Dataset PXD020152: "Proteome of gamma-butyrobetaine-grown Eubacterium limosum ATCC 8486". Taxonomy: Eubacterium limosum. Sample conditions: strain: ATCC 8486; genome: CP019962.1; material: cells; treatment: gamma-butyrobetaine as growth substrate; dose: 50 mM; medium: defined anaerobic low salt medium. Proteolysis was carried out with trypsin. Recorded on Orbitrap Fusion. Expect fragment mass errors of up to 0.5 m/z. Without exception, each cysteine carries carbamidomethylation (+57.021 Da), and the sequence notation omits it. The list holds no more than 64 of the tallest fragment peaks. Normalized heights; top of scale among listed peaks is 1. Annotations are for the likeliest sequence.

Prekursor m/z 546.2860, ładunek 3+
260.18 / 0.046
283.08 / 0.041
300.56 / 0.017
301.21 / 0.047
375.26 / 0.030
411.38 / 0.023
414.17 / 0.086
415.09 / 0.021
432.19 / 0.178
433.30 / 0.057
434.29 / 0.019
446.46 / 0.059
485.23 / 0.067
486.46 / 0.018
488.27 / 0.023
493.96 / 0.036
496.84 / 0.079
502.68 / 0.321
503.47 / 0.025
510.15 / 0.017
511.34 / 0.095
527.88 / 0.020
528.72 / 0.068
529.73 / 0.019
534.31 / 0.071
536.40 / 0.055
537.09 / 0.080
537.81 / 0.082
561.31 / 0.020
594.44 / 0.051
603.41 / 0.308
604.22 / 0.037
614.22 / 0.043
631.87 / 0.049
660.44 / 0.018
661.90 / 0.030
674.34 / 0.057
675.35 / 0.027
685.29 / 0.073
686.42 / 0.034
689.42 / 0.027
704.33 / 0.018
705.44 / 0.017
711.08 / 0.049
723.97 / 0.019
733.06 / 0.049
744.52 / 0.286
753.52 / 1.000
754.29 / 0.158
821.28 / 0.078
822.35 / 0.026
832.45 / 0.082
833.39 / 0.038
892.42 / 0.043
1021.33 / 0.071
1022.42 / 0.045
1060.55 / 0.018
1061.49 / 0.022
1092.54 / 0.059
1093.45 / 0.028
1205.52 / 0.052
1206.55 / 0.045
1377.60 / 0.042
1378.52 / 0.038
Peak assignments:
y2	260.18
b8++	411.38
y4-H2O	414.17
y4-H2O iso1	415.09
y4	432.19
y4 iso1	433.30
b10++	511.34
b11-H2O++	537.81
b6	561.31
b12++	603.41
b7	674.34
b7 iso1	675.35
b14++	689.42
y14++	733.06
b15-H2O++	744.52
b15++	753.52
b8	821.28
b8 iso1	822.35
b9	892.42
b10	1021.33
b10 iso1	1022.42
b11	1092.54
b11 iso1	1093.45
b12	1205.52
b12 iso1	1206.55
b14	1377.60
b14 iso1	1378.52
Ranking:
* TATTADLFAEALGDKL - secure
PTMs: none
Precursor error: +0.4 ppm
Protein: DUF4355 domain-containing protein (B2M23_00020, A0AAC9W1N4)
Taxon: Eubacterium limosum